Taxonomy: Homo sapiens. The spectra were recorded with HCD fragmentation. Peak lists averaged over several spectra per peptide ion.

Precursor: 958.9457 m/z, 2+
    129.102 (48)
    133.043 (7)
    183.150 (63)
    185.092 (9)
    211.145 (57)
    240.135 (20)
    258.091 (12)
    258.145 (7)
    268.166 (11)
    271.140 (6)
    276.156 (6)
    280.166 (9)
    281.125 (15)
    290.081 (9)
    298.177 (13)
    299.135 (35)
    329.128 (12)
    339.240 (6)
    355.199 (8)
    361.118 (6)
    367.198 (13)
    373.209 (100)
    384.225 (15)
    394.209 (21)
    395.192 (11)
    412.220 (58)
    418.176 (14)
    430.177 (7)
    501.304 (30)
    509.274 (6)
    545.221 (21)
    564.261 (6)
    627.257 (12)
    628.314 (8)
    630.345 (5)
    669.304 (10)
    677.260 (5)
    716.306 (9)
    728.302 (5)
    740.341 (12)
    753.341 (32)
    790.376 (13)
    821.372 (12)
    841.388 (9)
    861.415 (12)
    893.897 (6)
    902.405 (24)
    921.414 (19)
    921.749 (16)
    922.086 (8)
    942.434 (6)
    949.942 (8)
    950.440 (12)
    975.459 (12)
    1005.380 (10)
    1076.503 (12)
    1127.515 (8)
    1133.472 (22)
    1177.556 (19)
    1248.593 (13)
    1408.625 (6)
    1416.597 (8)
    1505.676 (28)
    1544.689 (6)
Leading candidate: LPSNPC[Carbamidomethyl]ATTNAC[Carbamidomethyl]EKPIGS
Confidence in the match: 0.99
Modifications: carbamidomethylation on C6 and carbamidomethylation on C12
Calculated monoisotopic mass: 1915.8768 Da
Cleavages seen: 15 of 17
Source protein: Keratin, type I cuticular Ha3-II (KRT33B, Q14525)
Taxon: Homo sapiens
Fragment matches: 276.156 = y3 +IGS | 373.209 = y4 +P | 501.304 = y5 +K | 630.345 = y6 +E | 790.376 = y7 +C[Carbamidomethyl] | 861.415 = y8 +A | 975.459 = y9 +N | 1076.503 = y10 +T | 1177.556 = y11 +T | 1248.593 = y12 +A | 1408.625 = y13 +C[Carbamidomethyl] | 1505.676 = y14 +P | 753.341 = y14^2 | 902.405 = y17^2 +PSN | 211.145 = b2 +LP | 298.177 = b3 +S | 412.220 = b4 +N | 509.274 = b5 +P | 669.304 = b6 +C[Carbamidomethyl] | 740.341 = b7 +A | 841.388 = b8 +T | 942.434 = b9 +T | 1127.515 = b11 +NA | 1416.597 = b13 +C[Carbamidomethyl]E | 1544.689 = b14 +K | 821.372 = b15^2 +P | 258.145 = y3-H2O | 355.199 = y4-H2O | 893.897 = y17-NH3^2 | 280.166 = b3-H2O | 394.209 = b4-H2O | 395.192 = b4-NH3 | 183.150 = a2 | 384.225 = a4 | 949.942 = precursor-H2O^2 | 950.440 = precursor-NH3^2 | 185.092 = internal PS | 258.091 = internal PC[Carbamidomethyl] | 268.166 = internal PIG | 281.125 = internal PSN-H2O | 290.081 = internal C[Carbamidomethyl]E | 299.135 = internal PSN | 329.128 = internal PC[Carbamidomethyl]A | 339.240 = internal KPI | 361.118 = internal AC[Carbamidomethyl]E | 418.176 = internal C[Carbamidomethyl]EK | 430.177 = internal PC[Carbamidomethyl]AT | 627.257 = internal PSNPC[Carbamidomethyl]A | 133.043 = imm(C(cam))